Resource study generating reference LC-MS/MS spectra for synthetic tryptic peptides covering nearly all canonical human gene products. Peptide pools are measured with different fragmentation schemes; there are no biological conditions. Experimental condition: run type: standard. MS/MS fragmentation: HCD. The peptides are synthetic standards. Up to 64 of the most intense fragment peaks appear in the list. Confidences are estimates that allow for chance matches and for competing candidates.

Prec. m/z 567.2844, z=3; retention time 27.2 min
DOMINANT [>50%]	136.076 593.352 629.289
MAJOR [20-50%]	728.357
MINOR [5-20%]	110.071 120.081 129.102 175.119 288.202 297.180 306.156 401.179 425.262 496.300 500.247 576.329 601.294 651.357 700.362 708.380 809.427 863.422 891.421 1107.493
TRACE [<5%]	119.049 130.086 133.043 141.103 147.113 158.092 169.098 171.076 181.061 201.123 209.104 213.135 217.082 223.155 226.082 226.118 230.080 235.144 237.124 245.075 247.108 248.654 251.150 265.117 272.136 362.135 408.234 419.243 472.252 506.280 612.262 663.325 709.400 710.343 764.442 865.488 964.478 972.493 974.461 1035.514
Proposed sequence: RDEVEVYTDPAHIR
Match confidence: near certain, 99%
Elemental formula: C73H114N22O25
Calculated mass: 1698.8325 Da
Cleavages seen: 12 of 13
Order not shown by the fragments: R1-D2
What each peak is:
y5 593.352
b5 629.289
Imm-Y 136.076
b6 728.357
y5^2 297.180
y1 175.119
a6 700.362
y4 496.300
b4 500.247
a5 601.294
y3 425.262
y7 809.427
b3 401.179
Imm-H 110.071
b7 891.421
b9 1107.493
a7 863.422
y6 708.380
y5-NH3 576.329
internal PAH 306.156
y2 288.202
y3^2 213.135
b5-NH3 612.262
y8 972.493
internal YT-H2O 247.108
internal PA-CO 141.103
y3-NH3 408.234
b2 272.136
internal PAHI 419.243
internal PA 169.098
internal TD 217.082
internal AH 209.104
internal DE 245.075
b6-H2O 710.343
a4 472.252
y4^2 248.654
y1-NH3 158.092
internal HI 251.150
b8-H2O 974.461
internal YT 265.117
internal YT-CO 237.124
internal HI-CO 223.155